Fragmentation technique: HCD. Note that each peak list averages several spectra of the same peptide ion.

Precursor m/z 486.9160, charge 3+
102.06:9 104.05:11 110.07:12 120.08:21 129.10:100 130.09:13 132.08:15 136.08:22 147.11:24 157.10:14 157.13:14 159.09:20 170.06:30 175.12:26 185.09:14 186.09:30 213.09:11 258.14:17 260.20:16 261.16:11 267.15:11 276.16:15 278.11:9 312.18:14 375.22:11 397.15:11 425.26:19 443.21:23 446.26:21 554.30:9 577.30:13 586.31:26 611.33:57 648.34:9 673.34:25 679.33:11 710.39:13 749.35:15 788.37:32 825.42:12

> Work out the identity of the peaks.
{"102.06": "imm. E", "110.07": "imm. H", "136.08": "imm. Y", "175.12": "y1+", "312.18": "y2+", "425.26": "y3+", "554.30": "y4+", "611.33": "y5+", "710.39": "y6+", "749.35": "b6+", "825.42": "y7+"}

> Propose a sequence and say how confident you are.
{"VKYNEDVGELHR": "near certain, 99%"}

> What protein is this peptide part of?
Tellurite methyltransferase (tehB, P25397), residues 166 to 177.

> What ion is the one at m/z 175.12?
At m/z 175.12 the ion is y1+, which denotes the last residue (R), charge 1+.

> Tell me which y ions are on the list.
y1, y2, y3, y4, y5, y6 and y7.

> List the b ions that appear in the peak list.
b6.